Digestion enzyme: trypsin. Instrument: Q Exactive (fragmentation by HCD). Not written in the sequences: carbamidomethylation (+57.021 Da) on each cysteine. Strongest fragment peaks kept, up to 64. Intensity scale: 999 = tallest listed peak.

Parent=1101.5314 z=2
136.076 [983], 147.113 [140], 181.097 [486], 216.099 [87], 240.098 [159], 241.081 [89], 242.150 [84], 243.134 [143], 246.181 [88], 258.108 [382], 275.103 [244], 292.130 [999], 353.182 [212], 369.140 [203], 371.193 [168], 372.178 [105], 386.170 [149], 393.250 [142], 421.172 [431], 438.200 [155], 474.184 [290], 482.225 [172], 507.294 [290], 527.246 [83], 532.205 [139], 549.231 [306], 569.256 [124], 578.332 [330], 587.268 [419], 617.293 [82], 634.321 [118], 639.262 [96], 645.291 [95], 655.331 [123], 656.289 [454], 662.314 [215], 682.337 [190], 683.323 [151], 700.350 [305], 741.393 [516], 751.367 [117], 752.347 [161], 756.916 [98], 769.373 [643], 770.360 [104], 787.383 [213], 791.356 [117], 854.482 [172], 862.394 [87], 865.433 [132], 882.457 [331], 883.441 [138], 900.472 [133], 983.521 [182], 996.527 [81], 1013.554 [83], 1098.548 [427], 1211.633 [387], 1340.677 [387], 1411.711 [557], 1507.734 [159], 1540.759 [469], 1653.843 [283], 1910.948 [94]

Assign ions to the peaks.
147.11 [y1 +K]; 246.18 [y2 +V]; 393.25 [y3 +F]; 507.29 [y4 +N]; 578.33 [y5 +A]; 741.39 [y6 +Y]; 854.48 [y7 +I]; 983.52 [y8 +E]; 1098.55 [y9 +D]; 1211.63 [y10 +I]; 1340.68 [y11 +E]; 1411.71 [y12 +A]; 1540.76 [y13 +E]; 1653.84 [y14 +L]; 1910.95 [y16 +EQ]; 292.13 [b2 +YQ]; 421.17 [b3 +E]; 549.23 [b4 +Q]; 662.31 [b5 +L]; 791.36 [b6 +E]; 862.39 [b7 +A]; 275.10 [b2-NH3]; 532.21 [b4-NH3]; 645.29 [b5-NH3]; 634.32 [a5]; 240.10 [internal-QE-H2O]; 242.15 [internal-QL]; 243.13 [internal-LE]; 258.11 [internal-QE]; 353.18 [internal-EQL-H2O]; 371.19 [internal-EQL]; 386.17 [internal-QEQ]; 136.08 [imm Y]

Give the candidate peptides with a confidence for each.
YQEQLEAEIDEIYANFVK, 0.99

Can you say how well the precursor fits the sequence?
The calculated m/z comes out at 1101.5337, for an error of -2.1 ppm.

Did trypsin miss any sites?
Missed sites: 0.